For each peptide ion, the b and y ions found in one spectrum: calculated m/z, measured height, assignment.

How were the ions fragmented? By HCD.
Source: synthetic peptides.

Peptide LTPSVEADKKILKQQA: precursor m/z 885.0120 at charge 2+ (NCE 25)
215.14 ... 4 "b2" | 218.11 ... 1 "y2" | 346.17 ... 5 "y3" | 474.27 ... 9 "y4"
498.29 ... 1 "b5" | 587.35 ... 6 "y5" | 685.90 ... 1 "y12++" | 700.44 ... 2 "y6"
712.43 ... 2 "b13++" | 776.46 ... 8 "b14++" | 777.95 ... 100 "y14++" | 813.40 ... 5 "b8"
828.47 ... 8 "y15++" | 840.49 ... 11 "b15++" | 941.49 ... 1 "b9" | 956.63 ... 7 "y8"
1069.59 ... 3 "b10" | 1071.65 ... 3 "y9" | 1142.69 ... 4 "y10" | 1182.67 ... 5 "b11"
1271.73 ... 4 "y11" | 1295.76 ... 4 "b12" | 1423.85 ... 4 "b13" | 1457.83 ... 1 "y13"
1554.89 ... 2 "y14"

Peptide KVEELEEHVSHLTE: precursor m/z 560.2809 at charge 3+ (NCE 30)
148.06 ... 100 "y1" | 228.17 ... 7 "b2" | 249.11 ... 65 "y2" | 357.21 ... 4 "b3"
411.71 ... 6 "y7++" | 476.23 ... 11 "y8++" | 497.75 ... 24 "b8++" | 499.25 ... 9 "y4"
586.28 ... 12 "y5" | 659.33 ... 49 "b11++" | 685.35 ... 14 "y6" | 715.87 ... 21 "b12++"
766.39 ... 12 "b13++" | 775.87 ... 22 "y13++" | 857.43 ... 11 "b7" | 1080.50 ... 6 "y9"
1093.55 ... 6 "b9"

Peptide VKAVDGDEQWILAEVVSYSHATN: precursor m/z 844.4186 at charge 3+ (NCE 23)
133.06 ... 31 "y1" | 228.17 ... 12 "b2" | 234.11 ... 14 "y2" | 442.20 ... 19 "y4"
513.30 ... 11 "b5" | 529.24 ... 31 "y5" | 564.77 ... 36 "b10++" | 621.31 ... 40 "b11++"
677.85 ... 24 "b12++" | 685.35 ... 17 "b7" | 692.30 ... 51 "y6" | 713.37 ... 39 "b13++"
777.89 ... 90 "b14++" | 779.33 ... 100 "y7" | 795.40 ... 9 "y14++" | 814.39 ... 8 "b8"
827.43 ... 38 "b15++" | 876.96 ... 11 "b16++" | 878.40 ... 83 "y8" | 920.48 ... 7 "b17++"
942.45 ... 20 "b9" | 977.47 ... 29 "y9" | 1067.49 ... 12 "y19++" | 1106.51 ... 29 "y10"
1128.53 ... 38 "b10" | 1149.57 ... 8 "b21++" | 1152.54 ... 9 "y21++" | 1177.55 ... 24 "y11"
1200.10 ... 9 "b22++" | 1241.62 ... 37 "b11" | 1290.63 ... 26 "y12" | 1354.70 ... 15 "b12"
1554.78 ... 9 "b14"

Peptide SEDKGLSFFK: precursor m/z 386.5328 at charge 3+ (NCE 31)
147.11 ... 74 "y1" | 217.08 ... 30 "b2" | 221.13 ... 2 "y3++" | 264.64 ... 4 "y4++"
294.18 ... 100 "y2" | 332.11 ... 3 "b3" | 413.74 ... 16 "y7++" | 441.25 ... 34 "y3"
460.20 ... 5 "b4" | 471.26 ... 13 "y8++" | 517.23 ... 16 "b5" | 528.28 ... 69 "y4"
535.78 ... 2 "y9++" | 630.31 ... 9 "b6" | 641.37 ... 12 "y5" | 698.39 ... 83 "y6"
717.34 ... 3 "b7" | 826.48 ... 5 "y7" | 941.51 ... 1 "y8"

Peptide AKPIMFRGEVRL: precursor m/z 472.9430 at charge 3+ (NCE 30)
132.10 ... 4 "y1" | 200.14 ... 7 "b2" | 288.20 ... 1 "y2" | 387.27 ... 5 "y3"
438.76 ... 1 "y7++" | 504.28 ... 7 "y8++" | 516.31 ... 5 "y4" | 560.82 ... 5 "y9++"
573.34 ... 1 "y5" | 609.34 ... 100 "y10++" | 688.39 ... 1 "b6"

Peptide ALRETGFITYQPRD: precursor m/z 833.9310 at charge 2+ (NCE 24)
185.13 ... 7 "b2" | 341.23 ... 22 "b3" | 387.20 ... 43 "y3" | 470.27 ... 13 "b4"
515.26 ... 9 "y4" | 571.32 ... 16 "b5" | 741.87 ... 12 "y12++" | 767.41 ... 100 "b13++"
775.41 ... 11 "b7" | 779.37 ... 23 "y6" | 888.49 ... 15 "b8" | 1152.60 ... 13 "b10"
1197.59 ... 20 "y10" | 1326.63 ... 14 "y11"

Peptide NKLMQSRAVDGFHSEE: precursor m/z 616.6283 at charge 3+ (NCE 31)
148.06 ... 8 "y1" | 243.15 ... 29 "b2" | 277.10 ... 3 "y2" | 308.17 ... 1 "b5++"
356.23 ... 24 "b3" | 364.14 ... 8 "y3" | 429.73 ... 1 "b7++" | 465.25 ... 1 "b8++"
487.27 ... 3 "b4" | 501.19 ... 22 "y4" | 514.79 ... 2 "b9++" | 572.30 ... 6 "b10++"
600.81 ... 5 "b11++" | 648.26 ... 2 "y5" | 674.35 ... 16 "b12++" | 681.31 ... 14 "y12++"
705.28 ... 16 "y6" | 742.88 ... 10 "b13++" | 746.83 ... 80 "y13++" | 803.37 ... 100 "y14++"
820.31 ... 9 "y7" | 867.42 ... 5 "y15++" | 919.38 ... 3 "y8" | 990.42 ... 3 "y9"
1143.59 ... 1 "b10" | 1146.52 ... 1 "y10" | 1200.62 ... 1 "b11" | 1233.55 ... 3 "y11"
1347.68 ... 5 "b12" | 1361.61 ... 1 "y12" | 1492.65 ... 2 "y13"

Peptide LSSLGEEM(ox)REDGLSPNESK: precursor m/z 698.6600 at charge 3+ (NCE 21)
147.11 ... 1 "y1" | 201.12 ... 30 "b2" | 234.14 ... 5 "y2" | 288.16 ... 9 "b3"
331.16 ... 1 "y6++" | 401.24 ... 6 "b4" | 458.26 ... 2 "b5" | 574.28 ... 10 "y5"
574.77 ... 3 "b10++" | 587.30 ... 2 "b6" | 616.30 ... 4 "y11++" | 632.28 ... 29 "b11++"
660.79 ... 5 "b12++" | 661.32 ... 23 "y6" | 689.82 ... 17 "y12++" | 716.35 ... 1 "b7"
717.33 ... 8 "b13++" | 754.34 ... 13 "y13++" | 760.85 ... 5 "b14++" | 774.40 ... 2 "y7"
818.86 ... 14 "y14++" | 831.42 ... 8 "y8" | 847.37 ... 100 "y15++" | 903.91 ... 20 "y16++"
930.92 ... 2 "b17++" | 946.45 ... 3 "y9" | 947.43 ... 69 "y17++" | 974.43 ... 1 "b18++"
990.94 ... 33 "y18++" | 1320.57 ... 1 "b12"

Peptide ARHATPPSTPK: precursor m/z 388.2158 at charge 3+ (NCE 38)
147.11 ... 33 "y1" | 228.15 ... 29 "b2" | 244.17 ... 100 "y2" | 365.20 ... 93 "b3"
436.24 ... 24 "b4" | 529.30 ... 31 "y5" | 537.29 ... 21 "b5" | 626.35 ... 23 "y6"

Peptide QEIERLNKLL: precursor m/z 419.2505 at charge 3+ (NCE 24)
132.10 ... 16 "y1" | 245.19 ... 10 "y2" | 258.11 ... 5 "b2" | 373.28 ... 3 "y3"
378.76 ... 32 "y6++" | 443.28 ... 100 "y7++" | 487.32 ... 6 "y4" | 499.82 ... 87 "y8++"
506.28 ... 2 "b8++" | 562.82 ... 20 "b9++" | 564.34 ... 19 "y9++" | 600.41 ... 3 "y5"
885.55 ... 1 "y7"